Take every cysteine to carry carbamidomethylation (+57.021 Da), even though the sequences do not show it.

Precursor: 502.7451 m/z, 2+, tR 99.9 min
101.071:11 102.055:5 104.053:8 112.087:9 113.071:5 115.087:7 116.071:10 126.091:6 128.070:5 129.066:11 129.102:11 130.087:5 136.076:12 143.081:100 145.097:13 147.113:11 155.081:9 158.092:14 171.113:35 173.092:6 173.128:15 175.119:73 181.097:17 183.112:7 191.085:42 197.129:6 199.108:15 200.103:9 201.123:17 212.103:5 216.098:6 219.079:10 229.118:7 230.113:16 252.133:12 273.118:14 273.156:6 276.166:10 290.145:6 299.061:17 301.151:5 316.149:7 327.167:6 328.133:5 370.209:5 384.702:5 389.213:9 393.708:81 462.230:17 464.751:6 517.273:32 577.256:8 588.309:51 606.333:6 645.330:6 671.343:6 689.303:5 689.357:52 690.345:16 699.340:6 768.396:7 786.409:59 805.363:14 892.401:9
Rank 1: SMPTAGAVDR - 99%
Modified residues: none | Formula: C40H69N13O15S | Calculated monoisotopic mass: 1003.4757 Da | Intensity explained: 62% | Bonds covered: 7 of 9 | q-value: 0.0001 | Neutral mass: 1003.476 Da | Stretches of unproven order: S1-M2, G6-A7
Peak labels: int. AG-CO at 101.071, immonium M at 104.053, immonium R-NH3 at 112.087, int. AG at 129.066, int. TA-CO at 145.097, int. TA-H2O at 155.081, y1-NH3 at 158.092, int. AV at 171.113, int. TA at 173.092, y1 at 175.119, int. PT-H2O at 181.097, a2 at 191.085, int. PT at 199.108, int. AGA at 200.103, int. TAG-H2O at 212.103, b2 at 219.079, int. TAG at 230.113, y2-NH3 at 273.118, y2 at 290.145, int. TAGA at 301.151, int. PTAG at 327.167, y8-H2O(2+) at 384.702, y3 at 389.213, y8(2+) at 393.708, y5 at 517.273, y6 at 588.309, y7-H2O at 671.343, y7 at 689.357, y8-H2O at 768.396, y8 at 786.409

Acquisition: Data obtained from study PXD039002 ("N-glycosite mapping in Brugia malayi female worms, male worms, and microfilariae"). The material is from Brugia malayi. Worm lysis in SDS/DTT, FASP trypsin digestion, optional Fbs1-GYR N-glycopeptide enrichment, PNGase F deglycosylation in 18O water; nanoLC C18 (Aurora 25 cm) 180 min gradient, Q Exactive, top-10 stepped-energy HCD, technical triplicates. Experimental condition: material: whole worms; time: adult male; treatment: PNGase F deglycosylation in 18O water; extract: total tryptic peptides (no enrichment). Proteolytic enzyme: trypsin. The data come from Q Exactive.